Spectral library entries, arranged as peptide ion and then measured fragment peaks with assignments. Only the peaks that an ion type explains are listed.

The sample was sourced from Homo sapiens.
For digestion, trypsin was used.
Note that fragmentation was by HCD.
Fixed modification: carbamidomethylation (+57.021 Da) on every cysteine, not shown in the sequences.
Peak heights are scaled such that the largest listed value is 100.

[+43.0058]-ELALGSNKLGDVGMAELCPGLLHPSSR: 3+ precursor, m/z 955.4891
133.043 <9> [immonium C(cam)]
145.060 <5> [a1]
173.056 <19> [b1]
175.119 <5> [y1]
201.087 <8> [int(AE)]
268.165 <4> [int(PGL)]
286.140 <49> [b2]
292.149 <5> [y5++]
314.170 <7> [int(AEL)]
315.110 <3> [int(CPG)]
357.176 <57> [b3]
429.208 <4> [y4-NH3]
446.235 <53> [y4]
470.260 <11> [b4]
482.271 <28> [y9++]
518.307 <10> [int(PGLLH)]
553.277 <5> [y10-H2O++]
562.287 <9> [y10++]
583.294 <21> [y5]
649.338 <8> [b13++]
696.378 <14> [y6]
809.459 <4> [y7]
866.487 <11> [y8]
946.503 <7> [y9-NH3]
963.535 <100> [y9]
969.534 <8> [b9]
1026.557 <4> [b10]
1123.565 <38> [y10]
1141.588 <12> [b11]
1198.094 <8> [y23++]
1236.649 <14> [y11]
1254.637 <4> [y24++]
1365.696 <8> [y12]
1436.725 <10> [y13]
1624.782 <9> [y15]
1723.852 <4> [y16]
P(correct): 0.99